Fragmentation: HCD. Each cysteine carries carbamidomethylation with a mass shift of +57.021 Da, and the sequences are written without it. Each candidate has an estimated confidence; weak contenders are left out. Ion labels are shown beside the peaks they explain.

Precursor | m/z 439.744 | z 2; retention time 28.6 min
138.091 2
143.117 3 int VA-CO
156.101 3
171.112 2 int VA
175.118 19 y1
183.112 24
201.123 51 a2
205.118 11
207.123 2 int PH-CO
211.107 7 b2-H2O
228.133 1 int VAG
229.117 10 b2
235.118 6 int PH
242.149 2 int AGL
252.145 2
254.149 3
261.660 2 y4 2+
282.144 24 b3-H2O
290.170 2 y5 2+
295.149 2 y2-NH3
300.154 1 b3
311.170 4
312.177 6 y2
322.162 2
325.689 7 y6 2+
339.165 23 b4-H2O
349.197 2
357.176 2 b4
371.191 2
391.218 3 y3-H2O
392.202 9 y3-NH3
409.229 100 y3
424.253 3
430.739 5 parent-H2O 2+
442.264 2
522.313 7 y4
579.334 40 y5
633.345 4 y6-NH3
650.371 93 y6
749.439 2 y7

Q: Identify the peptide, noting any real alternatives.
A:
1. Q[+0.9840]VAGLPHR	high

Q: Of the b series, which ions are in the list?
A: b2, b3 and b4.

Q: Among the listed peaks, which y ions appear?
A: y1, y2, y3, y4, y5, y6 and y7.

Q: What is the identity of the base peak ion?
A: The ion y3 accounts for m/z 409.229: the last 3 residues (PHR), charge 1+.